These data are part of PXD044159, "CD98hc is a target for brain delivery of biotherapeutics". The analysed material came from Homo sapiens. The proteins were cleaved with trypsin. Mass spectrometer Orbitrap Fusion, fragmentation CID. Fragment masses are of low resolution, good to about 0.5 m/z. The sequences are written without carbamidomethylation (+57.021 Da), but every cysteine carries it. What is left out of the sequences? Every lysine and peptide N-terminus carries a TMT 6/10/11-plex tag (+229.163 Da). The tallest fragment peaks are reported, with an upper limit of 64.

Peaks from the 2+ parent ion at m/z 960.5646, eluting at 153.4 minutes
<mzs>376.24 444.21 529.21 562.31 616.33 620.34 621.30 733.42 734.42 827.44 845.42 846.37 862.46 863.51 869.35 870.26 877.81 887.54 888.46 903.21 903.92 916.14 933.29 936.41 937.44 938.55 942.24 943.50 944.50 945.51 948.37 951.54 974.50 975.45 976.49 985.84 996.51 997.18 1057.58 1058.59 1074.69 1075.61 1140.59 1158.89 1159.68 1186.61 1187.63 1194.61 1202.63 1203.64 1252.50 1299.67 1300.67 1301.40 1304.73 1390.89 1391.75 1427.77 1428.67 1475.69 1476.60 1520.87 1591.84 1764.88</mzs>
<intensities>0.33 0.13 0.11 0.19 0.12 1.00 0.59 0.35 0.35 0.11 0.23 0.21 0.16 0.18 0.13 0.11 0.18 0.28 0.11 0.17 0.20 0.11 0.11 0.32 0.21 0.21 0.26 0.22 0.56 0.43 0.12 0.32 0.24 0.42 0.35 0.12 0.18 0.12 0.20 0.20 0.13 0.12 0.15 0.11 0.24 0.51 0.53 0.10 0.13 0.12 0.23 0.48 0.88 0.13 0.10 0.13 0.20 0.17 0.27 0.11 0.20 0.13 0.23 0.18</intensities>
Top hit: VAESTQ[Deamidated]VLELPFK
Certainty: 0.40
Could also be: VAESTQVLELPFK via the M+1 peak (prob. 0.15); other (prob. 0.45)
Either deamidation, or the instrument picked a heavier isotope.
Neutral mass: 1919.115 Da
Annotated peaks (first sequence): 376.24 is y1, 529.21 is b3, 616.33 is b4, 620.34 is y3, 733.42 is y4, 845.42 is y5-NH3, 862.46 is y5, 951.54 is precursor-H2O++, 975.45 is y6, 1057.58 is y7-NH3, 1058.59 is b8, 1074.69 is y7, 1186.61 is y8-NH3, 1187.63 is b9, 1203.64 is y8, 1300.67 is b10, 1304.73 is y9, 1391.75 is y10, 1520.87 is y11, 1591.84 is y12